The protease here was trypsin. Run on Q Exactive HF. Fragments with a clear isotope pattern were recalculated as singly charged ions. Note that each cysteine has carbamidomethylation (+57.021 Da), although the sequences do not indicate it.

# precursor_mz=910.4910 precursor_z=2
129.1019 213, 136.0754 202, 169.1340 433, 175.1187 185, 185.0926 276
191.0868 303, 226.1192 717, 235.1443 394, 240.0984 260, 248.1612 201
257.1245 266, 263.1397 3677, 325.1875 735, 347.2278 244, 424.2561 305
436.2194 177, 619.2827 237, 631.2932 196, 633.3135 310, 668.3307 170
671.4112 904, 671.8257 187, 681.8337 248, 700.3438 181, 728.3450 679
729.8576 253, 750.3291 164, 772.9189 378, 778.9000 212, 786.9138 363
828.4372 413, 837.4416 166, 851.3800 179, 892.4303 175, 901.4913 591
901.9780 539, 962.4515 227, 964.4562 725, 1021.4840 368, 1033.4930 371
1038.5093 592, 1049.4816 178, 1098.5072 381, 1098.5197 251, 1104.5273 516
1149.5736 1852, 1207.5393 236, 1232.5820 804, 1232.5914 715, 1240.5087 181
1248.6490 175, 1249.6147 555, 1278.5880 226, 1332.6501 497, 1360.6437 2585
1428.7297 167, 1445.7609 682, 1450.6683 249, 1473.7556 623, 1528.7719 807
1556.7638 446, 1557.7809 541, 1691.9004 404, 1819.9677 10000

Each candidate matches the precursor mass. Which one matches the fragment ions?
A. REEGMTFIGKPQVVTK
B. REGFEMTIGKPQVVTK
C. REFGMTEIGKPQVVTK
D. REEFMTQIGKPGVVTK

Option: B; peptide: REGFEMTIGKPQVVTK.

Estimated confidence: very high
Matched peaks:
mz,ion
1819.97,precursor
1149.57,b10
671.41,y6
964.46,b8
1445.76,a13
1473.76,b13
901.49,precursor-H2O++
901.98,precursor-NH3++
828.44,b15-H2O++
1021.48,b9
786.91,b14++
347.23,y3
619.28,b5
129.10,y1-H2O
248.16,y2
851.38,b7
837.44,b15++
750.33,b6